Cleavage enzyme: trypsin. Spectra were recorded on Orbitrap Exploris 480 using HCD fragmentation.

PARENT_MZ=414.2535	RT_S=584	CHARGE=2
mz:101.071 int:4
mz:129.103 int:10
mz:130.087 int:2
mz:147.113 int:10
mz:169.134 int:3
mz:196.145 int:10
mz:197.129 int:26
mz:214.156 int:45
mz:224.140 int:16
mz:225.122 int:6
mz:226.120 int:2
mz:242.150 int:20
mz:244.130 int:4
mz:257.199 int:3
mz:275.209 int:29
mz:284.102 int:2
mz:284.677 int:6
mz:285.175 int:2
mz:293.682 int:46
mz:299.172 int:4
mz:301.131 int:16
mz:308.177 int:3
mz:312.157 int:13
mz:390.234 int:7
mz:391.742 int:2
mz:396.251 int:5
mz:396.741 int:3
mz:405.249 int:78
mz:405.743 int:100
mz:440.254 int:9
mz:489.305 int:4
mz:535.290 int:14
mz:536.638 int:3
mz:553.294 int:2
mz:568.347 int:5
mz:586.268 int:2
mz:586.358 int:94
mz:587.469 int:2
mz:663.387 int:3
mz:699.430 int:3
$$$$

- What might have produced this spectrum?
  QLPVDKK, probability 99%

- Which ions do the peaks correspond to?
  101.071 = a1, 129.103 = y1-18, 130.087 = y1-17, 147.113 = y1, 169.134 = internal PV-28, 197.129 = internal PV, 214.156 = a2, 224.140 = b2-18, 225.122 = b2-17, 242.150 = b2, 244.130 = internal DK, 257.199 = y2-18, 275.209 = y2, 284.677 = y5-18^2, 293.682 = y5^2, 312.157 = internal PVD, 390.234 = y3, 405.249 = prec-18^2, 405.743 = prec-17^2, 440.254 = internal PVDK, 489.305 = y4, 535.290 = b5-18, 553.294 = b5, 568.347 = y5-18, 586.358 = y5, 663.387 = b6-18

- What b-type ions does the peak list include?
  b2 and b5.

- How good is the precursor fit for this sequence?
  Compared with the calculated m/z (414.2529), the error amounts to +1.4 ppm.

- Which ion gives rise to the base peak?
  What appears at m/z 405.743 is prec-17^2, namely the whole peptide after loss of ammonia.

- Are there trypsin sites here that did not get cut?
  Missed sites: 1, after K6.